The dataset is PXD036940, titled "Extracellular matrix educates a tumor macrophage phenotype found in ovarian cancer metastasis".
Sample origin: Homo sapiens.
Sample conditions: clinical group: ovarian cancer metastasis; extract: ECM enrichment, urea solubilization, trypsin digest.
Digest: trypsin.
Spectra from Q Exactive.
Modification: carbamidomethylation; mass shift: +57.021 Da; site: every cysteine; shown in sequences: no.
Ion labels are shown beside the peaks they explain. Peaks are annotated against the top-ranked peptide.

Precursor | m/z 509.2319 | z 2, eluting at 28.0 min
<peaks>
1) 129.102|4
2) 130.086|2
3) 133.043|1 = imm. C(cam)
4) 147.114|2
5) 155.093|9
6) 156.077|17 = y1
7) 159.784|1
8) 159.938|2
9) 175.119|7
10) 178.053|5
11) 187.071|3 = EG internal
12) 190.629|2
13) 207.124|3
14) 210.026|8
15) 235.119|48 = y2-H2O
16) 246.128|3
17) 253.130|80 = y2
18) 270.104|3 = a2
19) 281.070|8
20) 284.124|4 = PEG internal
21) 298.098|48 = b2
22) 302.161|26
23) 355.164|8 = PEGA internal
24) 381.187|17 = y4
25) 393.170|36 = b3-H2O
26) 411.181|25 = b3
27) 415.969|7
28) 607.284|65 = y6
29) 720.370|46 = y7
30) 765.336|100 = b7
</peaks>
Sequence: HCLPEGAPH
Reliability: 0.99
Not ruled out: none
Modified residues: only the fixed ones
Formula: C43H64N14O13S
Calculated mass: 1016.4498 Da
Error: -0.5 ppm
Intensity explained: 85%
Bonds covered: 5 of 8
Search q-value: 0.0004
Source protein: Nidogen-2 (NID2, Q14112)
Residues: 522-530
Precursor neutral mass: 1016.449 Da
Termini: one end was not made by the enzyme
Stretches of unproven order: H1-C2, P4-E5, G6-A7